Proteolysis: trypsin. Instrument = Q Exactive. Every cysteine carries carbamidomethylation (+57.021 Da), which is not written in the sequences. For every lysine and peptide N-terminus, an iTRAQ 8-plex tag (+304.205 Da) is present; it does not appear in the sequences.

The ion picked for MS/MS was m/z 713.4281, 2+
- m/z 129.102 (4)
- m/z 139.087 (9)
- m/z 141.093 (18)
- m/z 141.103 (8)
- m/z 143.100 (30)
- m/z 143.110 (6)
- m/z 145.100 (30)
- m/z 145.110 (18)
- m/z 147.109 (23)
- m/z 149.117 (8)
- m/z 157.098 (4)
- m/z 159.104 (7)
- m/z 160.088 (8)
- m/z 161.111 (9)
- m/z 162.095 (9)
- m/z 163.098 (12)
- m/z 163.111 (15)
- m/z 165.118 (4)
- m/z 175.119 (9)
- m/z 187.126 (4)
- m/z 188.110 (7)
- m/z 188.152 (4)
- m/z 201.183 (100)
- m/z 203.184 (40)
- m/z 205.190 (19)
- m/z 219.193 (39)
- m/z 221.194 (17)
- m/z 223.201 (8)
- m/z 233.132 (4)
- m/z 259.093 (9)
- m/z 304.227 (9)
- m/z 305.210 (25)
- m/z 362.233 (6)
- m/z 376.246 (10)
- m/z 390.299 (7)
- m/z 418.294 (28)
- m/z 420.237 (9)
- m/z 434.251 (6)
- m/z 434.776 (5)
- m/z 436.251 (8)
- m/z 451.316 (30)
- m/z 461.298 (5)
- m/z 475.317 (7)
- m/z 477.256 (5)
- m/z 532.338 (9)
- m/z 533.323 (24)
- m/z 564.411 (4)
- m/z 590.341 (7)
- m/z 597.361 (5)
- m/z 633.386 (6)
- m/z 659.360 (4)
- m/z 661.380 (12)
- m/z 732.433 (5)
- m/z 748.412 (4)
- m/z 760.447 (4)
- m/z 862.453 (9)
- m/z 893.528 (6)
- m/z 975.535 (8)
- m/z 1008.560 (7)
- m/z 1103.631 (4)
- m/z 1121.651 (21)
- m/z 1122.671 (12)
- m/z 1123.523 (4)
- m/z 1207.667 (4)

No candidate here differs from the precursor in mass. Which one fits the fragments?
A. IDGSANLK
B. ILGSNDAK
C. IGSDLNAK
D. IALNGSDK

IDGSANLK, labeled A. How many b and y ions match? 9 for A, 4 for B, 5 for C and 4 for D.

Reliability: 0.98
Assigned peaks:
* 451.32 = y1
* 418.29 = b1
* 305.21 = cleaved tag
* 533.32 = b2
* 862.45 = b6
* 975.54 = b7
* 390.30 = a1
* 1008.56 = y7
* 590.34 = b3
* 893.53 = y6
* 748.41 = b5
* 659.36 = b4-H2O